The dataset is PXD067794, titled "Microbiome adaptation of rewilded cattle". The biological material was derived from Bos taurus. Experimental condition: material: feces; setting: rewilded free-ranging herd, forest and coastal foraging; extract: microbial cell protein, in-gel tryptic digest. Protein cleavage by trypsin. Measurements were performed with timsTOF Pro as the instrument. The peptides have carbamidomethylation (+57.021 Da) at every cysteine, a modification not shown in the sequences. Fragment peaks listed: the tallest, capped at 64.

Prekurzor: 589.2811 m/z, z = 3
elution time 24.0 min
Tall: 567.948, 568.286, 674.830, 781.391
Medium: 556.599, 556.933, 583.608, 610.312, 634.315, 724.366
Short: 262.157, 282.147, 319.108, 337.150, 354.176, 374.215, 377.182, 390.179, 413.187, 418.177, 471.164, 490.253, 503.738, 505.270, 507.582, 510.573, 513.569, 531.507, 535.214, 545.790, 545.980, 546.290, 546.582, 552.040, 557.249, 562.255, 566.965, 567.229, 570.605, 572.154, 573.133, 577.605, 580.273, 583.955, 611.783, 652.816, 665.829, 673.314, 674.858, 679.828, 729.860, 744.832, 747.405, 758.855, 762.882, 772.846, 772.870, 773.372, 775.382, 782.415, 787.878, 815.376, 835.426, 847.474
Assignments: 377.182 y(3); 505.270 y(4); 634.315 y(5); 747.405 y(6); 545.790 y(9) 2+; 610.312 y(10) 2+; 674.830 y(11) 2+; 724.366 y(12) 2+; 781.391 y(13) 2+; 319.108 b(3); 418.177 b(4); 665.829 y(11)-H2O 2+; 772.870 y(13)-NH3 2+; 354.176 b(4)-CH4SO; 390.179 a(4); 567.948 precursor-CH4SO 3+; 583.608 precursor-NH3 3+; 546.290 y(9) 2+ 13C; 568.286 precursor-CH4SO 3+ 13C; 773.372 y(13)-NH3 2+ 13C
Candidate: GM[Oxidation]NVEEETLIEKDSR (very high)
Modifications: oxidation on M2; Elemental formula: C71H120N20O30S; Mass error: +0.8 ppm; Backbone bonds with an ion: 9 of 14; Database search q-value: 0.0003; Source protein: Mucin 13, cell surface associated (MUC13, E1BAQ3); Location: 240-254; Measured neutral mass: 1764.821 Da